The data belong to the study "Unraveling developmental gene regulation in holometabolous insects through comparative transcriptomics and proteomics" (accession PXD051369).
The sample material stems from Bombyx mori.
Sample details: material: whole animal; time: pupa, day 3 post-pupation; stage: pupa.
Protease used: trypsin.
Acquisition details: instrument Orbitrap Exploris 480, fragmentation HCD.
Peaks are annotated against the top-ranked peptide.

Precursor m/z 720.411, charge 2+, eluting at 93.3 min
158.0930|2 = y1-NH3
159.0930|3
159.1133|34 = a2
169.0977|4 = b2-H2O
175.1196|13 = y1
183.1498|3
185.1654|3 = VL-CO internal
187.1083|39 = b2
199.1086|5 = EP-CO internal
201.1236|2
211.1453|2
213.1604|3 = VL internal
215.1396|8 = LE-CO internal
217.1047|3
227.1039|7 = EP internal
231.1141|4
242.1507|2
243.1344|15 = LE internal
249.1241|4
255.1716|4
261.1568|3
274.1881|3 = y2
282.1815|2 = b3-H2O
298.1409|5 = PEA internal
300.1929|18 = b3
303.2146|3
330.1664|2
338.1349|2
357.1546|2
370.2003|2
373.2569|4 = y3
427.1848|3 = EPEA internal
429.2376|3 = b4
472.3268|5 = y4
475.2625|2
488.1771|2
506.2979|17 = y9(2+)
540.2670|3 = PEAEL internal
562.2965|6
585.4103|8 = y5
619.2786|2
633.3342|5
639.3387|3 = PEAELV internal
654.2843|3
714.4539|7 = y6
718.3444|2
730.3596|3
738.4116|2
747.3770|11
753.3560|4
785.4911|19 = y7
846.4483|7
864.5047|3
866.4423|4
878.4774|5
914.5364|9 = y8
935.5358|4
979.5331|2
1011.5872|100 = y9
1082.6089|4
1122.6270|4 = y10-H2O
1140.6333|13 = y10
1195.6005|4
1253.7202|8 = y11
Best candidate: SVLEPEAELVVVR
Match probability: 99%
Molecular formula: C64H110N16O21; Monoisotopic mass: 1438.8031 Da; Share of listed intensity explained: 76%; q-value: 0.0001